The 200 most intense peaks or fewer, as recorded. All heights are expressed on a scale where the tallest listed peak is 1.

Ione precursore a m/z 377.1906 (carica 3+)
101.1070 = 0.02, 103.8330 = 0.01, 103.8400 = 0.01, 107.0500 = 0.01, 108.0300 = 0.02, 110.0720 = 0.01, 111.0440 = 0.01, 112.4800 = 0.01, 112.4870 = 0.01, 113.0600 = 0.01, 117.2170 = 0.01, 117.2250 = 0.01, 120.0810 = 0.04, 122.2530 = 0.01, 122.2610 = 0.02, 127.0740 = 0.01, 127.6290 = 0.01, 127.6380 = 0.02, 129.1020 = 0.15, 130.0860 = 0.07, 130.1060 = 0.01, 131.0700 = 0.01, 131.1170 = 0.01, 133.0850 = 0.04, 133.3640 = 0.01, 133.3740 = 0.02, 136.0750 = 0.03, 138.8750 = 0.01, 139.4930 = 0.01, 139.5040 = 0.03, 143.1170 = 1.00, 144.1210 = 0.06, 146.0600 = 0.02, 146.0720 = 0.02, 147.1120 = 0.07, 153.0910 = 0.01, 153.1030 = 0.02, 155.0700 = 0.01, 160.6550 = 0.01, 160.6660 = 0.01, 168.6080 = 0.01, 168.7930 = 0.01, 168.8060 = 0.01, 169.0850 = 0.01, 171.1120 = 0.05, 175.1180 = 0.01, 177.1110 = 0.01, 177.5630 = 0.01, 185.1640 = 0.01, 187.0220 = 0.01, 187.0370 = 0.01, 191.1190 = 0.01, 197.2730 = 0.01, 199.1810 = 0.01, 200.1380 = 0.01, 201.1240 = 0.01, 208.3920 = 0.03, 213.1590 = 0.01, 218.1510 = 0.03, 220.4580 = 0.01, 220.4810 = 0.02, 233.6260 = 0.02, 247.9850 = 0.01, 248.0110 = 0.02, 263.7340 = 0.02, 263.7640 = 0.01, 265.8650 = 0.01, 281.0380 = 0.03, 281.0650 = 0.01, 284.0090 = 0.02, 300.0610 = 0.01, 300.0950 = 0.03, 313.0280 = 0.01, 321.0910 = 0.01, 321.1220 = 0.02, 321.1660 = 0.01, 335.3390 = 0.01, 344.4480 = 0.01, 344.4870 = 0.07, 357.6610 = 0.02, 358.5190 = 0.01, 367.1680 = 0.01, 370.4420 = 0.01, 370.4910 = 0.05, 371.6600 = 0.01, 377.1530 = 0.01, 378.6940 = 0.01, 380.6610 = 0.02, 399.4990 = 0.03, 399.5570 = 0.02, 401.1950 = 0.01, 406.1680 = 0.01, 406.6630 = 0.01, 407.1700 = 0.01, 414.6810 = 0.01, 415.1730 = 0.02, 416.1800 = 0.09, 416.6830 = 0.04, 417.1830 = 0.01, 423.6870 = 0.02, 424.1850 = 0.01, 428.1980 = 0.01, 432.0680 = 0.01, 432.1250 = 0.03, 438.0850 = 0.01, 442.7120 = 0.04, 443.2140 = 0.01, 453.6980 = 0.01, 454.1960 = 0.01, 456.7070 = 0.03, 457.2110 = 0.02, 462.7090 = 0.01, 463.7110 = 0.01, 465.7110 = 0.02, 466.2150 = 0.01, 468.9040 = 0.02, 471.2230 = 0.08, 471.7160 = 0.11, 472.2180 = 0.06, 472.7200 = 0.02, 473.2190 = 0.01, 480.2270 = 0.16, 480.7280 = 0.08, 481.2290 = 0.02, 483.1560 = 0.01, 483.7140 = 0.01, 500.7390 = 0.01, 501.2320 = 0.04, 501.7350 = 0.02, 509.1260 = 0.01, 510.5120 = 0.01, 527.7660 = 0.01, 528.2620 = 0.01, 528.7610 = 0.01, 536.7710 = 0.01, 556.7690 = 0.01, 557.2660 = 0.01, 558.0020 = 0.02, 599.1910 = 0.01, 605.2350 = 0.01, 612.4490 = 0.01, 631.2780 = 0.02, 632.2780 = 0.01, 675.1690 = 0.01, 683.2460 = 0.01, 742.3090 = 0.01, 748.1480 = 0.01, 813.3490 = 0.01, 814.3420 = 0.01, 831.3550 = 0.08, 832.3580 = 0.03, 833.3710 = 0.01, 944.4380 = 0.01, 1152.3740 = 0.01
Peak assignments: 147.1120 [y(1) +K] | 218.1510 [y(2) +A] | 423.6870 [y(7)++] | 480.2270 [y(8)++ +L] | 536.7710 [y(9)++ +I] | 171.1120 [b(2) +GI] | 129.1020 [y(1)-H2O] | 130.0860 [y(1)-NH3] | 200.1380 [y(2)-H2O] | 201.1240 [y(2)-NH3] | 357.6610 [y(6)-H2O++] | 414.6810 [y(7)-H2O++] | 415.1730 [y(7)-NH3++] | 471.2230 [y(8)-H2O++] | 471.7160 [y(8)-NH3++] | 527.7660 [y(9)-H2O++] | 153.1030 [b(2)-H2O] | 143.1170 [a(2)] | 101.1070 [imm. K] | 136.0750 [imm. Y] | 130.1060 [y(1)-H2O iso1] | 144.1210 [a(2) iso1] | 424.1850 [y(7)++ iso1] | 472.2180 [y(8)-NH3++ iso1] | 472.7200 [y(8)-NH3++ iso2] | 473.2190 [y(8)-NH3++ iso3] | 480.7280 [y(8)++ iso1] | 481.2290 [y(8)++ iso2]
Leading candidate: GILNALYEAK + a calcium ion in place of two protons (+37.947 Da) (site open)
Probability: 0.90
Measured neutral mass: 1128.550 Da

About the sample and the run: The sample: material: cell-free expression reaction (PURE system); time: 16 h at 37 °C; extract: tryptic digest. The digestion used trypsin. The instrument in this experiment was Q Exactive.